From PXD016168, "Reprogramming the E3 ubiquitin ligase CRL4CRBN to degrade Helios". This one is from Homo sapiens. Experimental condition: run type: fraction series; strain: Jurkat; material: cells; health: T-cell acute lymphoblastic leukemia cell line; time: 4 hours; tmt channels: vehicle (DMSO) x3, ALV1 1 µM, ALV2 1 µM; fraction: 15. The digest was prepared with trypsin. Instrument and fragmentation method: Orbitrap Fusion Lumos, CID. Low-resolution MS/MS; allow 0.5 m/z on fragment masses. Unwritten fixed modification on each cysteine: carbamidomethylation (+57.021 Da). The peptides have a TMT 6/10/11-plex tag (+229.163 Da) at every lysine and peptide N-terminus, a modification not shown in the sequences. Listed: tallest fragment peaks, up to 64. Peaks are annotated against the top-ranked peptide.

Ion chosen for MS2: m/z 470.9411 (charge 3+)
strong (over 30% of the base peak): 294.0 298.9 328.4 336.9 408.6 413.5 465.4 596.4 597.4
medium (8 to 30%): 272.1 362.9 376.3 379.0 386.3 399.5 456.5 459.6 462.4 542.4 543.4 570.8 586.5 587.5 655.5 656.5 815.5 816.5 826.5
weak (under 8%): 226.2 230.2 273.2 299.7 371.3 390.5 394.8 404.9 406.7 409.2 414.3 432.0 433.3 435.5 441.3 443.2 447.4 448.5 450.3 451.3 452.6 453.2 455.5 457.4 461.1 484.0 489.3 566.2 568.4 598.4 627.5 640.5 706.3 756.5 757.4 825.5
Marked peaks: 272.1 [y2]; 371.3 [y3]; 596.4 [y5]; 298.9 [y5++]; 756.5 [y6]; 379.0 [y6++]; 542.4 [b4]; 655.5 [b5]; 328.4 [b5++]; 815.5 [b6]; 408.6 [b6++]; 570.8 [b9++]; 386.3 [a2]
Putative peptide: LAGALCPQVPR [95%]
Elemental formula: C59[13C]4H108N17[15N]O16S; Backbone bonds with an ion: 5 of 10; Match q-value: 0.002; Protein: Nck-associated protein 5-like (NCKAP5L, Q9HCH0); Protein's organism: Homo sapiens; Observed mass: 1409.801 Da; Stretches of unproven order: L1-A4, P7-Q8, P10-R11